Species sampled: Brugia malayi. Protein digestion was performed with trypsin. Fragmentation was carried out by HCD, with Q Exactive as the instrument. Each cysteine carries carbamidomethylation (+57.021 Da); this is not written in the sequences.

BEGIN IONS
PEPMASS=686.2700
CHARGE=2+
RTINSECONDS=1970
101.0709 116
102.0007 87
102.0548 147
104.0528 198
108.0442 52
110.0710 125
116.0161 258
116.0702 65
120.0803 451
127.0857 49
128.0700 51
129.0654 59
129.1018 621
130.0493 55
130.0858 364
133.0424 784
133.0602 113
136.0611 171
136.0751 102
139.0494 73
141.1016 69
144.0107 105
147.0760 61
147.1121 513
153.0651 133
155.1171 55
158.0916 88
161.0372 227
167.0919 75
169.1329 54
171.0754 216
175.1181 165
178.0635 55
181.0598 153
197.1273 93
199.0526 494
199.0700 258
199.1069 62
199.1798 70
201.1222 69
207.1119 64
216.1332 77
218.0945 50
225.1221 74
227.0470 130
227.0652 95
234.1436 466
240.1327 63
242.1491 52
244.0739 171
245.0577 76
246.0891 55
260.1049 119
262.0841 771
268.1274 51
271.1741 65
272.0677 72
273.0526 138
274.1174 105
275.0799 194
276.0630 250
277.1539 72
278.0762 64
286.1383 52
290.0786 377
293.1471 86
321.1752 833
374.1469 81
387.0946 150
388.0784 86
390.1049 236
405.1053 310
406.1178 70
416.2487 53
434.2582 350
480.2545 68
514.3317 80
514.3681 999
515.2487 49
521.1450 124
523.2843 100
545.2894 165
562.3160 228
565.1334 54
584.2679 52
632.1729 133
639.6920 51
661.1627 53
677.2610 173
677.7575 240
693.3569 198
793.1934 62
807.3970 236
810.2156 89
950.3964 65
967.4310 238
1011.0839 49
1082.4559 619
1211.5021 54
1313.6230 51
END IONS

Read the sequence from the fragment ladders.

A precursor at m/z 686.2700 with charge 2+ means a neutral mass of 1370.525 Da.

y ladder as read from the C-terminus, with water plus a proton (19.018) as the base:
y1 147.1121: +128.0943 = K
y2 234.1436: +87.0315 = S
y3 321.1752: +87.0316 = S
y4 434.2582: +113.0830 = L/I
y5 562.3160: +128.0578 = Q
y6 693.3569: +131.0409 = M
y7 807.3970: +114.0401 = N
y8 967.4310: +160.0340 = C(+57.02)
y9 1082.4559: +115.0249 = D
y10 1211.5021: +129.0462 = E
The whole peptide (MH+) lies 160.03 above the last y ion, matching C(+57.02)

Series: b; read from: N-terminus; start: a proton (1.007):
b2 290.0786: +289.0713 = a gap (could be C(+57.02) + E, in either order)
b3 405.1053: +115.0267 = D
b4 565.1334: +160.0281 = C(+57.02)
b6 810.2156: +245.0822 = a gap (could be M + N, in either order)

The peptide matched here is CEDCNMQLSSK; its mass is calculated as 1370.526 Da. The ladders do not distinguish L from I.

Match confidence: 99%
Fragment matches: {"321.1752": "y(3)", "133.0424": "a(1)", "262.0841": "a(2)", "129.1018": "y(1)-H2O", "1082.4559": "y(9)", "147.1121": "y(1)", "234.1436": "y(2)", "290.0786": "b(2)", "130.0858": "y(1)-NH3", "434.2582": "y(4)", "405.1053": "b(3)", "276.0630": "internal DC", "677.7575": "prec-NH3++", "967.4310": "y(8)", "390.1049": "internal DCN", "807.3970": "y(7)", "562.3160": "y(5)", "104.0528": "immonium M", "693.3569": "y(6)", "275.0799": "internal CN", "677.2610": "prec-H2O++", "545.2894": "y(5)-NH3", "387.0946": "b(3)-H2O", "102.0548": "immonium E", "521.1450": "internal DCNM", "260.1049": "internal MQ", "101.0709": "immonium Q", "810.2156": "b(6)", "374.1469": "internal NMQ", "216.1332": "y(2)-H2O", "272.0677": "b(2)-H2O", "406.1178": "internal CNM", "201.1222": "internal LS", "950.3964": "y(8)-NH3", "793.1934": "b(6)-NH3", "246.0891": "internal NM", "1211.5021": "y(10)", "565.1334": "b(4)", "416.2487": "y(4)-H2O", "661.1627": "b(5)-H2O", "242.1491": "internal QL", "218.0945": "internal NM-CO"}